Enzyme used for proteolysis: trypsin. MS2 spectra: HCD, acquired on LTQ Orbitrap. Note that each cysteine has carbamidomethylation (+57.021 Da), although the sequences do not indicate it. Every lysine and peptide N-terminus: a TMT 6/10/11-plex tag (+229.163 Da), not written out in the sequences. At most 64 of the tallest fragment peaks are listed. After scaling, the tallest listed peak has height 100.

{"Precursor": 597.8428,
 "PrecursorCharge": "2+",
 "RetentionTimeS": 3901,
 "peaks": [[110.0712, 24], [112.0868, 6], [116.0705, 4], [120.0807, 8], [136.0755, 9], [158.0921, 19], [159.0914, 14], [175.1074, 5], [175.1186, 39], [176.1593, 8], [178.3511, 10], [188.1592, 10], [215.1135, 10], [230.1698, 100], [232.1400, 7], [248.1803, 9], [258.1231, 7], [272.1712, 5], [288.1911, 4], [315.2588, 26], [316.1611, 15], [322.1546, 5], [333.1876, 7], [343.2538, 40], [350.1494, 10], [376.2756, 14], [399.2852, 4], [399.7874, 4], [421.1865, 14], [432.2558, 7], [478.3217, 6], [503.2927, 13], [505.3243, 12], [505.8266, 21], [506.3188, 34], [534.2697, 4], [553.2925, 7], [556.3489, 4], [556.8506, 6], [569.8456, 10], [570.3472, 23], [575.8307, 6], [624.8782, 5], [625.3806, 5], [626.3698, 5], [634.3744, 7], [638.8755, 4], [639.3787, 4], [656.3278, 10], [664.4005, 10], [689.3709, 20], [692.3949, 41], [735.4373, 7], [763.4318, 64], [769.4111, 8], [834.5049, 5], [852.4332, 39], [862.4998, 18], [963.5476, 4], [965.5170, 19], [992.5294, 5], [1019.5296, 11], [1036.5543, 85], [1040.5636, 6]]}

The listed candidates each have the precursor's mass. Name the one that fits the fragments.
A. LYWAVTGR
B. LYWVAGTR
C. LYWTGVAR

LYWAVTGR, choice A. For the b and y ions, the match counts are 13 for A, 9 for B and 7 for C.

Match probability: 99%
Matched peaks: 112.09 -> imm(R-NH3); 136.08 -> imm(Y); 158.09 -> y1-NH3; 159.09 -> imm(W); 175.12 -> y1; 215.11 -> y2-NH3; 230.17 -> intact tag; 232.14 -> y2; 258.12 -> int. WA; 315.26 -> a1; 316.16 -> y3-NH3; 322.15 -> int. YW-CO; 333.19 -> y3; 343.25 -> b1; 350.15 -> int. YW; 421.19 -> int. YWA; 432.26 -> y4; 478.32 -> a2; 503.29 -> y5; 506.32 -> b2; 664.40 -> a3; 689.37 -> y6; 692.39 -> b3; 735.44 -> a4; 763.43 -> b4; 834.50 -> a5; 852.43 -> y7; 862.50 -> b5; 963.55 -> b6